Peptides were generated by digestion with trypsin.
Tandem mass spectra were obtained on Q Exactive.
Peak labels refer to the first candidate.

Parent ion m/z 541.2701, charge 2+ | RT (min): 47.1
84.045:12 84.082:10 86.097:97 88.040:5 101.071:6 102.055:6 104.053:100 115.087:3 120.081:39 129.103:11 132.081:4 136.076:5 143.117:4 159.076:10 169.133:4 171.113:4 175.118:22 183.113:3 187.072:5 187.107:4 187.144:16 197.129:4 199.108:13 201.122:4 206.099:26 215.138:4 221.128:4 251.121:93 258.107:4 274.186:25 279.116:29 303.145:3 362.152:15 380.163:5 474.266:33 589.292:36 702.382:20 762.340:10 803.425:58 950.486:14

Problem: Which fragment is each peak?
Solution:
  104.053 imm M
  86.097 imm L/I
  251.121 a2
  803.425 y7
  120.081 imm F
  589.292 y5
  474.266 y4
  279.116 b2
  274.186 y2
  175.118 y1
  702.382 y6
  187.144 internal-TI-CO
  362.152 b3-H2O
  950.486 y8
  84.045 imm E-H2O
  159.076 internal-N[Deamidated]A-CO
  102.055 imm E
  187.072 internal-N[Deamidated]A
  380.163 b3
  197.129 internal-TI-H2O
  215.138 internal-TI

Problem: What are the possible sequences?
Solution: MFTIN[Deamidated]AEVR
Probability correct: 99%
Other contenders: -

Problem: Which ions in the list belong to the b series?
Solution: b2 and b3.

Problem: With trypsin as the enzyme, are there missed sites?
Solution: No, none.

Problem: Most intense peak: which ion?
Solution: Assignment for m/z 104.053: imm M, i.e. the immonium ion of methionine.